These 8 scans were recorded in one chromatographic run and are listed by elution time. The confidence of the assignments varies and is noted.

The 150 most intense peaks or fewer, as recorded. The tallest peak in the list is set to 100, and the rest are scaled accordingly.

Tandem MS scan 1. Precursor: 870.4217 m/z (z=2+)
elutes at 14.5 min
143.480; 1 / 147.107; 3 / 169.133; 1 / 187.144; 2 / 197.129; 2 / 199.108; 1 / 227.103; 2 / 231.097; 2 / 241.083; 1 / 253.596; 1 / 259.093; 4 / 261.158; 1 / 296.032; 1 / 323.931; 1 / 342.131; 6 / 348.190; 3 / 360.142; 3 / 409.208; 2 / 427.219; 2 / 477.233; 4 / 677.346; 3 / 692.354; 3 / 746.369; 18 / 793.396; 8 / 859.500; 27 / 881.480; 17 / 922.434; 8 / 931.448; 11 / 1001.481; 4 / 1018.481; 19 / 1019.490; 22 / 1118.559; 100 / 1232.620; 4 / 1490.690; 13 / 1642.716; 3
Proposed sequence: TPFALPVGQC[Methylthio]TVESNK picked at isotope +3
Confidence in the match: 80%
Marked peaks: 477.23 = y4, 677.35 = y6, 348.19 = y3, 261.16 = y2, 199.11 = b2

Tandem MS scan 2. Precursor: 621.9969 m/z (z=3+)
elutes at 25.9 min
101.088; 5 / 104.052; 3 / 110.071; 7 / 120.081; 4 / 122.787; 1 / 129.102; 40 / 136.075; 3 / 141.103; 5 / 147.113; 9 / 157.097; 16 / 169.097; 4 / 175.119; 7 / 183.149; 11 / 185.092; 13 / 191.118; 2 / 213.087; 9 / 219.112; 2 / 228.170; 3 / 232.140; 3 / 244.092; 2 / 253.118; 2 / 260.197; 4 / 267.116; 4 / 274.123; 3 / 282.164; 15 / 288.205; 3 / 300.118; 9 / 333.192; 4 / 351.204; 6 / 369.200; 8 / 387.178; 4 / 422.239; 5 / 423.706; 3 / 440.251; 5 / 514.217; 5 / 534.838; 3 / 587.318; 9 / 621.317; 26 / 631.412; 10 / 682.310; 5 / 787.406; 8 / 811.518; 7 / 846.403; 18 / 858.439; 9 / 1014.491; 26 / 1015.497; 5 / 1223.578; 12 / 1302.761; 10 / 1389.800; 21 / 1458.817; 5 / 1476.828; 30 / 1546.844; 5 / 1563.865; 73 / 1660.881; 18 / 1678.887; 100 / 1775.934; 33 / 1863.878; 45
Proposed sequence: SPDSSSSFTRPALNKLR picked at isotope +1
Confidence in the match: 99%
Chemical formula: C79H131N25O27
Intensity explained: 53%
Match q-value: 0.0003
Marked peaks: 1678.89 = y15, 1563.87 = y14, 1775.93 = y16, 1476.83 = y13, 1389.80 = y12, 1660.88 = y15-H2O, 157.10 = a2, 185.09 = b2, 1302.76 = y11, 213.09 = int. PD, 300.12 = b3, 811.52 = y7, 175.12 = y1, 141.10 = int. PA-CO, 1458.82 = y13-H2O, 1546.84 = y14-NH3, 120.08 = F immonium, 169.10 = int. PA, 534.84 = y9++, 288.21 = y2

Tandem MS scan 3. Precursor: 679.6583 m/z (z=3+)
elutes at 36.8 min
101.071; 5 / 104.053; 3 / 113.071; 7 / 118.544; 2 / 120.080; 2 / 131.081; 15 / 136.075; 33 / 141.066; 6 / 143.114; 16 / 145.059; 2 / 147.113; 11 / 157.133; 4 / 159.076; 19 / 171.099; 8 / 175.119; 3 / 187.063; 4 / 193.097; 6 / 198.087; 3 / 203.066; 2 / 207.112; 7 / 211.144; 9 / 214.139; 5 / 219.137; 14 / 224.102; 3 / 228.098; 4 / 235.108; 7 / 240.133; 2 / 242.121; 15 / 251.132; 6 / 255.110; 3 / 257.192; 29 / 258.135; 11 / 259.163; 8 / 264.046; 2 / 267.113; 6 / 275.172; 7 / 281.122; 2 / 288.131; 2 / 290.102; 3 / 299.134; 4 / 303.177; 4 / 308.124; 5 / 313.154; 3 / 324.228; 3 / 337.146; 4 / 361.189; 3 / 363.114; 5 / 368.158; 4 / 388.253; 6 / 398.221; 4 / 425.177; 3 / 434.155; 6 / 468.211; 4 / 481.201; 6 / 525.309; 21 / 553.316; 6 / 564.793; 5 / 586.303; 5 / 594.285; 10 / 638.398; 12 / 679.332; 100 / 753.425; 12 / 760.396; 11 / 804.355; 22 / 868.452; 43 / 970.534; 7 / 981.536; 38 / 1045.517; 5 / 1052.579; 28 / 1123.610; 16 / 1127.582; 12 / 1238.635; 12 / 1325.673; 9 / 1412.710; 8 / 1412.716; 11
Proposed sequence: GTTGSGYSSDAALDDIHIQK picked at isotope +1
Confidence in the match: 99%
Chemical formula: C85H134N24O34
Intensity explained: 42%
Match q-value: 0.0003
Marked peaks: 868.45 = y7, 981.54 = y8, 136.08 = Y immonium, 1052.58 = y9, 525.31 = y4, 159.08 = b2, 1123.61 = y10, 131.08 = a2, 753.43 = y6, 1238.64 = y11, 638.40 = y5, 147.11 = y1, 1325.67 = y12, 1412.71 = y13, 275.17 = y2, 388.25 = y3, 141.07 = b2-H2O, 481.20 = int. DDIH, 308.12 = int. SGY, 101.07 = Q immonium, 299.13 = b4-H2O, 203.07 = int. SD

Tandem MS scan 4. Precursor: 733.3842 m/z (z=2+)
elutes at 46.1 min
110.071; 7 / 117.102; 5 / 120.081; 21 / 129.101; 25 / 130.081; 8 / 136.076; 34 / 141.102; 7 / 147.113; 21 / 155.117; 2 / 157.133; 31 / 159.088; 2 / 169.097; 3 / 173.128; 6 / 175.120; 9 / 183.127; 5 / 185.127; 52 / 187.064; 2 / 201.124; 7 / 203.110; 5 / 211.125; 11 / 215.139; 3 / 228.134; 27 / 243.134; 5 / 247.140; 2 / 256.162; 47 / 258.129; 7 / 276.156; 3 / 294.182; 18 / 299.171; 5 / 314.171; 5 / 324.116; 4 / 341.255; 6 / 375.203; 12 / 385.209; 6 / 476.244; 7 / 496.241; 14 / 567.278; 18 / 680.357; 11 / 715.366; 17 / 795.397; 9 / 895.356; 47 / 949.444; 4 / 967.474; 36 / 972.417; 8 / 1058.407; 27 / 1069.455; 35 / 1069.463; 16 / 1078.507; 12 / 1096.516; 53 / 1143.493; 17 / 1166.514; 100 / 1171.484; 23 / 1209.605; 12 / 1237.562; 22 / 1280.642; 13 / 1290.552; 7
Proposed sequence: LAAIEATDIAGYEK picked at isotope +1
Confidence in the match: 99%
Chemical formula: C65H105N15O23
Intensity explained: 45%
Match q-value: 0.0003
Marked peaks: 1096.52 = y10, 185.13 = b2, 256.16 = b3, 967.47 = y9, 136.08 = Y immonium, 157.13 = a2, 129.10 = y1-H2O, 147.11 = y1, 567.28 = y5, 496.24 = y4, 1280.64 = y12, 1209.61 = y11, 1078.51 = y10-H2O, 680.36 = y6, 795.40 = y7, 385.21 = int. AAIE, 314.17 = int. AIE, 243.13 = int. IE, 276.16 = y2, 215.14 = int. IE-CO

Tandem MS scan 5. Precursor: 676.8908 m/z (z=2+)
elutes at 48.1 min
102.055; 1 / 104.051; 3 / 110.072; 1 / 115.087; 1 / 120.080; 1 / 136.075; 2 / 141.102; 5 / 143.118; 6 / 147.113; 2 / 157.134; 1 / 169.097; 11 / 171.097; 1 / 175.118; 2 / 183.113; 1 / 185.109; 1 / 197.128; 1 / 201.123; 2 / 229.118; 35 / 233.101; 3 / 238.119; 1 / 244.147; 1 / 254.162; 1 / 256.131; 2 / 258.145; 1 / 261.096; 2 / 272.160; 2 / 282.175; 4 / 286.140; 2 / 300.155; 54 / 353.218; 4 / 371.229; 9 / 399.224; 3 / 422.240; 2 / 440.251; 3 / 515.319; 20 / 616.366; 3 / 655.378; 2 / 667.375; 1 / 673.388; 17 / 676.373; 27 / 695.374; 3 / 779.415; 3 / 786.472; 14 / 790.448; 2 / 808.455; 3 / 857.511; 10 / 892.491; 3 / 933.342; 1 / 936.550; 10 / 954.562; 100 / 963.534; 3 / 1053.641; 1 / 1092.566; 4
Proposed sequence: LDAVPAIGTPSALK
Confidence in the match: 99%
Chemical formula: C61H105N15O19
Intensity explained: 77%
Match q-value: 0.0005
Marked peaks: 954.56 = y10, 300.16 = b3, 229.12 = b2, 515.32 = y5, 673.39 = y7, 786.47 = y8, 169.10 = int. PA, 857.51 = y9, 936.55 = y10-H2O, 371.23 = a4, 141.10 = int. PA-CO, 616.37 = y6, 399.22 = b4, 440.25 = int. PAIGT, 201.12 = a2, 286.14 = int. DAV, 655.38 = y7-H2O, 147.11 = y1, 256.13 = int. GTP, 272.16 = a3, 238.12 = int. GTP-H2O, 197.13 = int. VP

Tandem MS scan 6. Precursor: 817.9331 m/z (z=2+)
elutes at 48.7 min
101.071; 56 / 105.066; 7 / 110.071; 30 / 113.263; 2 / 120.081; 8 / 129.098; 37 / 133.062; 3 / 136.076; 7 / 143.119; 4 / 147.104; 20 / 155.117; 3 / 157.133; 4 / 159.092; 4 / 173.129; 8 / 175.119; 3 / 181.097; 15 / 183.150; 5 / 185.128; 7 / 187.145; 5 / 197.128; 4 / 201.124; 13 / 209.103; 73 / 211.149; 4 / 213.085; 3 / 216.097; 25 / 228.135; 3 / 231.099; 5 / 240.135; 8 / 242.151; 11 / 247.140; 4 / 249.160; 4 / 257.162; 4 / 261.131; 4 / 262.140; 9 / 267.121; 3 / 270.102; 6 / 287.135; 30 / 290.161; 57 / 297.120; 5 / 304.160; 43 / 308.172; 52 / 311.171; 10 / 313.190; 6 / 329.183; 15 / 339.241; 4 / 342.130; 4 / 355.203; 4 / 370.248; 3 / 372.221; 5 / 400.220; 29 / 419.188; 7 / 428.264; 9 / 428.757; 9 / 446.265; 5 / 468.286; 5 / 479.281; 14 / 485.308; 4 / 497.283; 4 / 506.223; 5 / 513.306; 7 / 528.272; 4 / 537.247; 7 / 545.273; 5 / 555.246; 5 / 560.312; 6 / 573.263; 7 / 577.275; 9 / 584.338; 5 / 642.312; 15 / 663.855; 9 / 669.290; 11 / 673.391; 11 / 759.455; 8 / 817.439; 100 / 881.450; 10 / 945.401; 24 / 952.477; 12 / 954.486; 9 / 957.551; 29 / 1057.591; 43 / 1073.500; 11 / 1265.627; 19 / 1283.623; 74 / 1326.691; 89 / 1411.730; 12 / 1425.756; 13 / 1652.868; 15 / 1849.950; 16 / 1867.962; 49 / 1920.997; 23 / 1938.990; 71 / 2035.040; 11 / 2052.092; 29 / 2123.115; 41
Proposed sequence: HAVPGDPTSVLNAIDK picked at isotope +1
Confidence in the match: 85%
Chemical formula: C71H116N20O24
Intensity explained: 27%
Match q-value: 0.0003
Marked peaks: 1326.69 = y13, 209.10 = b2, 290.16 = b3-H2O, 308.17 = b3, 1057.59 = y10, 110.07 = H immonium, 1425.76 = y14, 673.39 = y6, 577.28 = b6, 262.14 = y2, 663.86 = y13++, 560.31 = y5, 446.27 = y4, 555.25 = int. PGDPTS

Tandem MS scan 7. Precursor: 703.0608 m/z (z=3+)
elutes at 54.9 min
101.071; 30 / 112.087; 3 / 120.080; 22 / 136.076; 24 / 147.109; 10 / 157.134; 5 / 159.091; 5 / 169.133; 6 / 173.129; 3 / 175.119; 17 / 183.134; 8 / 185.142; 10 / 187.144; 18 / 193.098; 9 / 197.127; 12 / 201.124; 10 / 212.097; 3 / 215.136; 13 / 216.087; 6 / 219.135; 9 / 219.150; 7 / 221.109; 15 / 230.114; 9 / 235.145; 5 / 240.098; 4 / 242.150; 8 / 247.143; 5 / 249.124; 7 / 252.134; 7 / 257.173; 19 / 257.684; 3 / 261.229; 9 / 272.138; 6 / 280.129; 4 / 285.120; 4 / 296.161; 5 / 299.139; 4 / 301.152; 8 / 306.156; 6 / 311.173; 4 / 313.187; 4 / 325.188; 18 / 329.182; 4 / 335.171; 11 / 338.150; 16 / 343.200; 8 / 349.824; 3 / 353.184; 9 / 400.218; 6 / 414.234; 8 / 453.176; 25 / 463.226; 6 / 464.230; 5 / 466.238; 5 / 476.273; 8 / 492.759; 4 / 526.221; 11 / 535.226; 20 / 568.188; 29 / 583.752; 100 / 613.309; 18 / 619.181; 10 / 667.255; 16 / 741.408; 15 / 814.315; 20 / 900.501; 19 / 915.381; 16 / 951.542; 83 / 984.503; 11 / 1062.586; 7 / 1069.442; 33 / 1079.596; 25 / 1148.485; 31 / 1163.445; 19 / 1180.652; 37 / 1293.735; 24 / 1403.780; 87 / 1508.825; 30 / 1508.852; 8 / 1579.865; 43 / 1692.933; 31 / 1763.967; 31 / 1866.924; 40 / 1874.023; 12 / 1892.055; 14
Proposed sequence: LTQALASQLTQPIKFQYR picked at isotope +1
Confidence in the match: 99%
Chemical formula: C96H156N26O27
Intensity explained: 51%
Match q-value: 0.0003
Marked peaks: 1403.78 = y11-H2O, 951.54 = y7, 1579.87 = y13, 1180.65 = y9, 1763.97 = y15, 1692.93 = y14, 1508.83 = y12, 101.07 = Q immonium, 1079.60 = y8, 1293.74 = y10, 136.08 = Y immonium, 120.08 = F immonium, 187.14 = a2, 613.31 = y4, 325.19 = b3-H2O, 175.12 = y1, 741.41 = y5, 1892.06 = y16, 215.14 = b2, 197.13 = b2-H2O, 1874.02 = y16-H2O, 230.11 = int. TQ, 343.20 = b3, 414.23 = b4, 301.15 = int. TQA, 476.27 = y7++, 242.15 = int. QL, 1062.59 = y8-NH3, 400.22 = int. LASQ, 466.24 = y3, 313.19 = int. QAL, 311.17 = int. SQL-H2O, 329.18 = int. SQL, 112.09 = R-NH3 immonium

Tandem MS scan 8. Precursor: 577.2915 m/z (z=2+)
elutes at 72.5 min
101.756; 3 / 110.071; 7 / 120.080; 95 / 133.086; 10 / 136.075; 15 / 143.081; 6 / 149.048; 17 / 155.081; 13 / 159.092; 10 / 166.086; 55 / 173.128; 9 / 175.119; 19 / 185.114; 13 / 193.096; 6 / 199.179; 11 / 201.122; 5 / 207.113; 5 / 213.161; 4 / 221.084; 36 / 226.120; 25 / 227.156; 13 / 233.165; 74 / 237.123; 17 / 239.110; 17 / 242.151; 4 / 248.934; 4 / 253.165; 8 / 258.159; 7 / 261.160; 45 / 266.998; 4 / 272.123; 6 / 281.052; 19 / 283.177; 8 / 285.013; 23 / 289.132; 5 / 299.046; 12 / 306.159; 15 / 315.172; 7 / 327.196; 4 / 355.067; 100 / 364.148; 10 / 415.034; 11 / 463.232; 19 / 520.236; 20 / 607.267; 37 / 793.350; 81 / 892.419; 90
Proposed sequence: FIVWSPVC[Methylthio]R picked at isotope +1
Confidence in the match: 99%
Chemical formula: C54H81N13O11S2
Intensity explained: 46%
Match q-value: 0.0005
Marked peaks: 120.08 = F immonium, 892.42 = y7, 793.35 = y6, 233.17 = a2, 261.16 = b2, 607.27 = y5, 520.24 = y4, 175.12 = y1, 159.09 = W immonium, 213.16 = int. IV

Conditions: The sample originates from Acipenser baerii. Protein cleavage by trypsin. Instrument | Orbitrap Exploris 480.